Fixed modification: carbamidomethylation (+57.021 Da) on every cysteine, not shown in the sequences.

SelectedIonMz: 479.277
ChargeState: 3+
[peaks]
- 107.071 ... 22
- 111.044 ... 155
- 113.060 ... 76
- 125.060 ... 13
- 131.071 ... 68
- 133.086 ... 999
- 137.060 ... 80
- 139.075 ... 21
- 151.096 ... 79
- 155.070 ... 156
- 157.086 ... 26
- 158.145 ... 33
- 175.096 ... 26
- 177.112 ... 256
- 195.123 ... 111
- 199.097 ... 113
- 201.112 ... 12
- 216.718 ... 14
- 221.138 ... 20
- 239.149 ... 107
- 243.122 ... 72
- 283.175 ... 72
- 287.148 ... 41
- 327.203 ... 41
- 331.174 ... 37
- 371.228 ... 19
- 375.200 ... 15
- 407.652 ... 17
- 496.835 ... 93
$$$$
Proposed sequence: FVQLSGRPHLPGK (confidence 60%); alternatively none of these (confidence 40%)
Precursor neutral mass: 1434.809 Da
Labelled peaks:
151.10	y3++
283.18	y3-H2O+
375.20	b3+

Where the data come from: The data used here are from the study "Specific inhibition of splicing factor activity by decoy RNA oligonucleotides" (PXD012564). Taxonomy: Homo sapiens. The sample: strain: HEK293; material: nuclear extract; extract: biotinylated RNA oligonucleotide pull-down. Digestion of the proteins employed trypsin. Acquisition instrument: Q Exactive. The peak lists were processed by MaxQuant, which moves fragments of known charge to their 1+ m/z.